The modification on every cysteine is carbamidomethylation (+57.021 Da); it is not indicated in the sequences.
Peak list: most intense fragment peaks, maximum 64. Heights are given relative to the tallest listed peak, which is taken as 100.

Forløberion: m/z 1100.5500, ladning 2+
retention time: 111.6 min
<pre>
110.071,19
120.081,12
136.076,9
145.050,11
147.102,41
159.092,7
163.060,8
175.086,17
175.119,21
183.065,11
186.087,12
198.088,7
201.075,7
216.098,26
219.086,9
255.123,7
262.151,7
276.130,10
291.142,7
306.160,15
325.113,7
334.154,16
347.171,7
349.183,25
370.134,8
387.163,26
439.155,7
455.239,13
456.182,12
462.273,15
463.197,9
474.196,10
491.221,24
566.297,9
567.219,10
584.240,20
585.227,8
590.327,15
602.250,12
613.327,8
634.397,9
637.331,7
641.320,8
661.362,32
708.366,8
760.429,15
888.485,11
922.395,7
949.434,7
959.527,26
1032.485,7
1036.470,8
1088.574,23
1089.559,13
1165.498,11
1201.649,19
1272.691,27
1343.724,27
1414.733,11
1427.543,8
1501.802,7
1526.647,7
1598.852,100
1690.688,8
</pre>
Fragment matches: 175.119 is y(1)+ | 186.087 is int GQ | 198.088 is b(2)-H2O+ | 216.098 is b(2)+ | 262.151 is y(2)+ | 349.183 is y(3)+ | 456.182 is b(6)-H2O+ | 462.273 is y(4)+ | 474.196 is b(6)+ | 584.240 is b(7)-H2O+ | 585.227 is b(7)-NH3+ | 590.327 is y(5)+ | 602.250 is b(7)+ | 661.362 is y(6)+ | 760.429 is y(7)+ | 888.485 is y(8)+ | 959.527 is y(9)+ | 1088.574 is y(10)+ | 1201.649 is y(11)+ | 1272.691 is y(12)+ | 1343.724 is y(13)+ | 1501.802 is y(15)+ | 1598.852 is y(16)+
Proposed sequence: SQSGGGQPSAAALEAQVAQLSSR (high, 99%)
Theoretical neutral mass: 2199.0880 Da
Mass error: -1.2 ppm
Matched intensity: 51%
Cleavages seen: 17 of 22
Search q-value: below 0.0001
Source protein: Importin subunit alpha (CHLRE_02g094350v5, A0A2K3E1G3)

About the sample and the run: The sample was obtained from Chlamydomonas reinhardtii. Experimental condition: strain: 21gr (CC-1690, mt+); genotype: wild type; material: cilia. For digestion, trypsin was used. The peptide ions were fragmented by HCD; the mass spectrometer was Q Exactive HF.